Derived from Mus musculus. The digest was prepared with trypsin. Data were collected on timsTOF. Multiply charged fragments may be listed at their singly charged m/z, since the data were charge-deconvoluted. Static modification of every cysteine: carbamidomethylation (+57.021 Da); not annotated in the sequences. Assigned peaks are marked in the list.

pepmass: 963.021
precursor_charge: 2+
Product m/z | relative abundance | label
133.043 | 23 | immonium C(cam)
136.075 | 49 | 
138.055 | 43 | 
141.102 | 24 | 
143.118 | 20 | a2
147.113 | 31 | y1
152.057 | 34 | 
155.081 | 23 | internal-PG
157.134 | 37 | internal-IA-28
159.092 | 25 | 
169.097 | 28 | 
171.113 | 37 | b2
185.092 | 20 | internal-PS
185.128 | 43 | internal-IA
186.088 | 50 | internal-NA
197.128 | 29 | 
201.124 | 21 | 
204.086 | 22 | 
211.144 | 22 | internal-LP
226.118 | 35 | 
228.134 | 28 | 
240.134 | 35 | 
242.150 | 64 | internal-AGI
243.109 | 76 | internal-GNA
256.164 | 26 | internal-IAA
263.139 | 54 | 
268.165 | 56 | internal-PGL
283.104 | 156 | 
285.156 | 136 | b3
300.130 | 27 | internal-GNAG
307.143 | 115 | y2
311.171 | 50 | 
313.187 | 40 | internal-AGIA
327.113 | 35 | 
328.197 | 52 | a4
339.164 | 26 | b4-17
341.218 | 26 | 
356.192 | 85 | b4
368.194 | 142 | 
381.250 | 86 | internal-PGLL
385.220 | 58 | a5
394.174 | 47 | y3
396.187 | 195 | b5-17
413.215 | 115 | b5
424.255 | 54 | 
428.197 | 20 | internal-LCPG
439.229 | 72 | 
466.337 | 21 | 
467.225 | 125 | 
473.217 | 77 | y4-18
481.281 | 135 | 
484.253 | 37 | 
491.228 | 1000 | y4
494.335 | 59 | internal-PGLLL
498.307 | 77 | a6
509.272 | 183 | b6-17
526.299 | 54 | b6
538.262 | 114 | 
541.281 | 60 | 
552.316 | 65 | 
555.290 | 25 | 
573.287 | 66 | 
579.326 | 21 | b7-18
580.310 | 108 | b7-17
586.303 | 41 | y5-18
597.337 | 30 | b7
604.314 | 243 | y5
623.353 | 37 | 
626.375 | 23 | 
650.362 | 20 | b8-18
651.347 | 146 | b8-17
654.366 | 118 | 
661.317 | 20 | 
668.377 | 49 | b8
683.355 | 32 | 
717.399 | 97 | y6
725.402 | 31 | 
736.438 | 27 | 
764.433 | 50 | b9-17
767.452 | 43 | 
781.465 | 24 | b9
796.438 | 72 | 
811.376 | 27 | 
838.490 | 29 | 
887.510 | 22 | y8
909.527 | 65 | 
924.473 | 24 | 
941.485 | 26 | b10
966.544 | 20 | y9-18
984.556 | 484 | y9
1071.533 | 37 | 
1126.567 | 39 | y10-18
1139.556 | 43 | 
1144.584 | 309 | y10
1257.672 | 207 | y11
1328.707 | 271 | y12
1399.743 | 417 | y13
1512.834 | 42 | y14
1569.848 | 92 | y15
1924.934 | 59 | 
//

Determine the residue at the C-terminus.
Lysine, K.

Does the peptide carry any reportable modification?
None.

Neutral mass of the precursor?
Neutral mass: 1924.027 Da; formula: (m/z − 1.00728) × 2.

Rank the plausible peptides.
LGNAGIAALCPGLLLPSCK
Match probability: 99%

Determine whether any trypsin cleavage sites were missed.
Zero missed sites.

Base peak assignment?
At m/z 491.228: y4, corresponding to the last 4 residues (PSCK), charge 1+.

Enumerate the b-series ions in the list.
b2, b3, b4, b5, b6, b7, b8, b9 and b10.

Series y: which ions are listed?
y1, y2, y3, y4, y5, y6, y8, y9, y10, y11, y12, y13, y14 and y15.